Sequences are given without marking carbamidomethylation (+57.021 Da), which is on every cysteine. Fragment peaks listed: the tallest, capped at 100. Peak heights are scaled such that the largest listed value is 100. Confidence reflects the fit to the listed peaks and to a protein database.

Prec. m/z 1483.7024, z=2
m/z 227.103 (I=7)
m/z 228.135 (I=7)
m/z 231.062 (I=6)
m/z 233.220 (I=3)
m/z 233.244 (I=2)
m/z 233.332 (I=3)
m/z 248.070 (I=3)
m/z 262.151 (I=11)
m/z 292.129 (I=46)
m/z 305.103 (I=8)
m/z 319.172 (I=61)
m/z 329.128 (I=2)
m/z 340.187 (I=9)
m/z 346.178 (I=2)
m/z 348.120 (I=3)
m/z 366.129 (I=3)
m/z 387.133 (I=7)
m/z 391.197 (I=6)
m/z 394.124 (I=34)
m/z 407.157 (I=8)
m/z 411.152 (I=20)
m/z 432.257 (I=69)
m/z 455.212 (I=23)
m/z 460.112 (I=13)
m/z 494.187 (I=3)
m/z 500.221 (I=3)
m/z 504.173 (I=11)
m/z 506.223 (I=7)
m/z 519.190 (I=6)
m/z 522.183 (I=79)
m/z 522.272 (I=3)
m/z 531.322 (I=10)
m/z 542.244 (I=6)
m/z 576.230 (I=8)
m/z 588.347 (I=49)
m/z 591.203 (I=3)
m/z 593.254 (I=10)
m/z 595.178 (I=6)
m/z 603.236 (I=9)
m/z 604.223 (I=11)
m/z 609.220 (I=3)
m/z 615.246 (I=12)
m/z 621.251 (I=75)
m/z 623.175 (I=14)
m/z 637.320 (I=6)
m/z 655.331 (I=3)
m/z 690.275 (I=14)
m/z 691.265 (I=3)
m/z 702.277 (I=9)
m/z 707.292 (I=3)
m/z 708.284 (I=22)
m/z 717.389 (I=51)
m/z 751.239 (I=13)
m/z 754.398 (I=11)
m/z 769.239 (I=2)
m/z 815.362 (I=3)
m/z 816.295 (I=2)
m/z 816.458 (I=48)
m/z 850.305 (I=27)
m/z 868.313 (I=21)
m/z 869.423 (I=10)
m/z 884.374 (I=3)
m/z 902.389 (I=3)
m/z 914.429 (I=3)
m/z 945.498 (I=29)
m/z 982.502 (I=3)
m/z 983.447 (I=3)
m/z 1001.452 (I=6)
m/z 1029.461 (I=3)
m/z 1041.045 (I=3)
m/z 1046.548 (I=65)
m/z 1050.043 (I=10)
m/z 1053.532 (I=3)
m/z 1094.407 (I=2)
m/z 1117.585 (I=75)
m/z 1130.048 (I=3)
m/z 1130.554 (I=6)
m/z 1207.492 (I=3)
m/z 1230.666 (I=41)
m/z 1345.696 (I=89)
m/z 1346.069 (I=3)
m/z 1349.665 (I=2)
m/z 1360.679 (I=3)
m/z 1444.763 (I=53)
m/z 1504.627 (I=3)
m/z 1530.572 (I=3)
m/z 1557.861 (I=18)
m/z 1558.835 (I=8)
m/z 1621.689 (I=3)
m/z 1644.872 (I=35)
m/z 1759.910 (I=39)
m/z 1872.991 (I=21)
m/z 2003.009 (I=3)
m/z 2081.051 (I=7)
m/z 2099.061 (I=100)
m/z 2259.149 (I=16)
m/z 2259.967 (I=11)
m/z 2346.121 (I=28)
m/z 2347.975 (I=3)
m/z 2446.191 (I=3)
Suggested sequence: DDYQVSCPELDSLVDLATEVEGVLGSR - 0.99
PTMs: only the fixed ones; Elemental formula: C125H200N32O49S; Calculated monoisotopic mass: 2965.3863 Da; Explained intensity: 76%; Backbone bonds with an ion: 23 of 26; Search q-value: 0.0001; Taxon: Psylliodes chrysocephalus; Stretches of unproven order: P8-E9, S26-R27
Identified fragments: internal-PE (227.10), internal-QV (228.14), b2 (231.06), internal-SC (248.07), y2 (262.15), internal-YQ (292.13), y3 (319.17), internal-PEL (340.19), a3 (366.13), internal-CPE (387.13), internal-YQV (391.20), b3 (394.12), internal-DYQ (407.16), y4 (432.26), internal-PELD (455.21), a4 (494.19), internal-CPEL (500.22), b4-18 (504.17), internal-DYQV (506.22), b4 (522.18), y5 (531.32), internal-PELDS (542.24), y6 (588.35), a5 (593.25), b5-18 (603.24), b5-17 (604.22), b5 (621.25), internal-PELDSL (655.33), b6-18 (690.28), b6 (708.28), y7 (717.39), y8 (816.46), b7-18 (850.31), b7 (868.31), y9 (945.50), y20-18^2 (1041.05), y10 (1046.55), y20^2 (1050.04), b9 (1094.41), y11 (1117.59), b10 (1207.49), y12 (1230.67), y13 (1345.70), y14 (1444.76), b13-18 (1504.63), y15 (1557.86), y16 (1644.87), y17 (1759.91), y18 (1872.99)

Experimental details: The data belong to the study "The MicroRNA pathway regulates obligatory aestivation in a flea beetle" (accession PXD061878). Sample: Psylliodes chrysocephalus. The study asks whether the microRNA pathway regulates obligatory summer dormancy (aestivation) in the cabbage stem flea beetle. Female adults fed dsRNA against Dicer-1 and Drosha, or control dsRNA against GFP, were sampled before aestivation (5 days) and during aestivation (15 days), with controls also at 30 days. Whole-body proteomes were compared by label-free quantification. Conditions of this sample: material: whole body, adult females (pool of 4). Digestion: trypsin. Data were collected with HCD fragmentation on Q Exactive.